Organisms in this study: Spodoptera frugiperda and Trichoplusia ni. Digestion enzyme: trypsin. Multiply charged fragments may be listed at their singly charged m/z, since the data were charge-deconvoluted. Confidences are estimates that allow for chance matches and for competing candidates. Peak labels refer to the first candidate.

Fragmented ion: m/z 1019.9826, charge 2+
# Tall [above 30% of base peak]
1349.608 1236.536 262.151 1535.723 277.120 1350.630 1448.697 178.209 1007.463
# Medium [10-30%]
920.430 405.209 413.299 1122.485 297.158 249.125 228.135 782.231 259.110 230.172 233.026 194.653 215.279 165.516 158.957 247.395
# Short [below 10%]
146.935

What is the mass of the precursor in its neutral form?
2037.951 Da, from (m/z − 1.00728) × 2.

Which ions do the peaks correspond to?
m/z 405.209: y3 +ETR
m/z 920.430: y8
m/z 1007.463: y9 +S
m/z 1122.485: y10 +D
m/z 1236.536: y11 +N
m/z 1349.608: y12 +L
m/z 1535.723: y14 +SV
m/z 277.120: b2 +EF
m/z 1448.697: b13
m/z 259.110: b2-H2O
m/z 249.125: a2
m/z 228.135: internal-VQ

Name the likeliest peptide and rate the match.
EFVQSVLNDSSELADETR (99%)

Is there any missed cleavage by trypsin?
Zero.

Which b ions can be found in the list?
b2 and b13.

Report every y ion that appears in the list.
y3, y8, y9, y10, y11, y12 and y14.

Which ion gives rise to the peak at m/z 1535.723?
That's y14 at m/z 1535.723, in other words the last 14 residues (SVLNDSSELADETR), charge 1+.